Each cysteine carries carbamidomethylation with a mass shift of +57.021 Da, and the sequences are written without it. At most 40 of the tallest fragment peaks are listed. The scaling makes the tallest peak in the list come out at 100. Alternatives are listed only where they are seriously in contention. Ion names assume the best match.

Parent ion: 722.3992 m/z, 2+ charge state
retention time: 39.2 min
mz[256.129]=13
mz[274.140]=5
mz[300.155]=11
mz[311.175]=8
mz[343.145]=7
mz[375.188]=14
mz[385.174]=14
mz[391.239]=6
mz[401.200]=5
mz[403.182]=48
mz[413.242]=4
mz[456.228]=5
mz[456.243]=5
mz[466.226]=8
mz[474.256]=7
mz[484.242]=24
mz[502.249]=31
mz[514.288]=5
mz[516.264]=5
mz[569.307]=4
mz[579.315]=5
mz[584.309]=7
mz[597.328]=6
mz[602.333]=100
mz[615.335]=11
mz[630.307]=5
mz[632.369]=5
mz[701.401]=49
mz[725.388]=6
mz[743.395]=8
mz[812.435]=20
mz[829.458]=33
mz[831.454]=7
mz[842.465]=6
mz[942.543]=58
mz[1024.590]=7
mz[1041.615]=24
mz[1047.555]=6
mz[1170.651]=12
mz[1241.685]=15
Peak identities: 391.239 (y3) | 602.333 (y5) | 701.401 (y6) | 829.458 (y7) | 942.543 (y8) | 1041.615 (y9) | 1170.651 (y10) | 1241.685 (y11) | 274.140 (b3) | 403.182 (b4) | 502.249 (b5) | 615.335 (b6) | 743.395 (b7) | 842.465 (b8) | 812.435 (y7-NH3) | 1024.590 (y9-NH3) | 256.129 (b3-H2O) | 385.174 (b4-H2O) | 484.242 (b5-H2O) | 597.328 (b6-H2O) | 725.388 (b7-H2O) | 375.188 (a4) | 474.256 (a5) | 300.155 (AEV internal) | 343.145 (PNM internal) | 401.200 (TAEV internal) | 413.242 (AEVI internal) | 456.228 (PNML internal)
Peptide: TTAEVIQVPNMLK
Conf.: very strong, 99%
Modifications: none; Elemental formula: C63H110N16O20S; Mass error: +2.5 ppm; Explained intensity: 89%; Backbone bonds with an ion: 8 of 12; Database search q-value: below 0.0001; Protein match: Hpt domain-containing protein (CCNA_01278, A0A0H3C6Y4); Species: Caulobacter vibrioides

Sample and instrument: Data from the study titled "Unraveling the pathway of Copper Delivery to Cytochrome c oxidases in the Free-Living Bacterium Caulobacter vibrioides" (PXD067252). Source organism: Caulobacter vibrioides NA1000. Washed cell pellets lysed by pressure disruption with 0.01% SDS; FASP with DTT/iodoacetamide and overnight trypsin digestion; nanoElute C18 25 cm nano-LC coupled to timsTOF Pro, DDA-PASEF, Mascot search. Sample details: strain: NA1000; material: whole cells. Digestion enzyme: trypsin. The instrument was timsTOF Pro.